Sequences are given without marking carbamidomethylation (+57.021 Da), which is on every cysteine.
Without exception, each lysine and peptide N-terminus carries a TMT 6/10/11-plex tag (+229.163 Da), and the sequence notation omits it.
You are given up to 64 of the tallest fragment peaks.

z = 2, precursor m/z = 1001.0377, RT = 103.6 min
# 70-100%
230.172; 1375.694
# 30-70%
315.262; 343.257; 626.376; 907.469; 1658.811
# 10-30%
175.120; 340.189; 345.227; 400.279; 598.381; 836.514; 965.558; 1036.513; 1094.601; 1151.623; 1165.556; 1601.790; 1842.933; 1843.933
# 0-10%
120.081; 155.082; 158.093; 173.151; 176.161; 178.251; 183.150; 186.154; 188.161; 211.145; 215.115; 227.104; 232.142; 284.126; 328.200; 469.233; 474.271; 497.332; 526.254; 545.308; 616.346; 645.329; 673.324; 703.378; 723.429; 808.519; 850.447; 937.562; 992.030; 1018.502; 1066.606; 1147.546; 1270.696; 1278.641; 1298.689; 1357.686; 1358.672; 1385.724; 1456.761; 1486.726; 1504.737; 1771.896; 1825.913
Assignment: LGPEPLEEGFSAAELGR
Estimated confidence: 0.99
Bonds covered: 16 of 16; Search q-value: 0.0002; Observed mass: 2000.061 Da; Residues whose order the peaks leave open: none
Ions assigned: 175.120 [y1], 232.142 [y2], 345.227 [y3], 474.271 [y4], 545.308 [y5], 616.346 [y6], 703.378 [y7], 850.447 [y8], 907.469 [y9], 1036.513 [y10], 1165.556 [y11], 1278.641 [y12], 1375.694 [y13], 1504.737 [y14], 1601.790 [y15], 1658.811 [y16], 343.257 [b1], 400.279 [b2], 497.332 [b3], 626.376 [b4], 723.429 [b5], 836.514 [b6], 965.558 [b7], 1094.601 [b8], 1151.623 [b9], 1298.689 [b10], 1385.724 [b11], 1456.761 [b12], 158.093 [y1-NH3], 215.115 [y2-NH3], 328.200 [y3-NH3], 1018.502 [y10-H2O], 1147.546 [y11-H2O], 1357.686 [y13-H2O], 1358.672 [y13-NH3], 1486.726 [y14-H2O], 315.262 [a1], 598.381 [a4], 808.519 [a6], 937.562 [a7], 1066.606 [a8], 1270.696 [a10], 992.030 [prec-H2O^2+], 155.082 [internal-GP], 183.150 [internal-PL-CO], 211.145 [internal-PL], 227.104 [internal-PE], 284.126 [internal-GPE], 340.189 [internal-EPL], 469.233 [internal-EPLE], 526.254 [internal-PLEEG], 673.324 [internal-PLEEGF], 120.081 [F immonium], 230.172 [cleaved tag]

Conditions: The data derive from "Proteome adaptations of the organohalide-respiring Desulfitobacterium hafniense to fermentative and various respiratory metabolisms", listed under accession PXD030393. In terms of species, the sample is from Desulfitobacterium hafniense DCB-2. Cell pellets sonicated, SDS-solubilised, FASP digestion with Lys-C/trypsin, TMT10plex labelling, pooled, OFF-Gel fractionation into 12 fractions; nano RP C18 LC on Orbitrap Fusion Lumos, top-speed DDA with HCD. The sample: strain: DCB-2; material: cells; extract: OFF-Gel peptide fraction; fraction: 01. Protein cleavage by trypsin. Acquisition: HCD on Orbitrap Fusion Lumos.